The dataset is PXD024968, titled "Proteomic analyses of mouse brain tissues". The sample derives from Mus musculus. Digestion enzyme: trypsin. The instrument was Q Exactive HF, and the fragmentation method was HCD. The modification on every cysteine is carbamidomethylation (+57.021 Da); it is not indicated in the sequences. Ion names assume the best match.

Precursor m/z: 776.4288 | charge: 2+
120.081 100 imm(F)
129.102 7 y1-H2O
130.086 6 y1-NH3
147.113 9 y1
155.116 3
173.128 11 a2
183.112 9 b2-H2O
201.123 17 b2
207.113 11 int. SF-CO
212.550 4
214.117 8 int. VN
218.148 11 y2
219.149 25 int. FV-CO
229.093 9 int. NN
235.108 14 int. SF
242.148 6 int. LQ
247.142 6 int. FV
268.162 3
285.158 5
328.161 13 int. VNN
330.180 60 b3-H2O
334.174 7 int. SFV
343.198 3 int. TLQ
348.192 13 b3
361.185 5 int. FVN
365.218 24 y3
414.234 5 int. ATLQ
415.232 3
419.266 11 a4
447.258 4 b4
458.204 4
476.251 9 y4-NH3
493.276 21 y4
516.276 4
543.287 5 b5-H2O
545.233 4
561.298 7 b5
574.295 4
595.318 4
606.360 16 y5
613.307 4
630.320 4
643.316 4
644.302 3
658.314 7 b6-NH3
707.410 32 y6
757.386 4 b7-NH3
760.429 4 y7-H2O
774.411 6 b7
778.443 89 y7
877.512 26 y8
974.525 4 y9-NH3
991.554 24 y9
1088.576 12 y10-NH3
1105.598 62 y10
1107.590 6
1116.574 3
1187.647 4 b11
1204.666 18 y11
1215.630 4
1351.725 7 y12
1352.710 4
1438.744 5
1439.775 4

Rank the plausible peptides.
ISFVNNVATLQFAK
Assignment confidence: 99%
Could also be: none close

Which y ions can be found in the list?
y1, y2, y3, y4, y5, y6, y7, y8, y9, y10, y11 and y12.

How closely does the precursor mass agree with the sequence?
By calculation the m/z is 776.4301, which means an error of -1.7 ppm.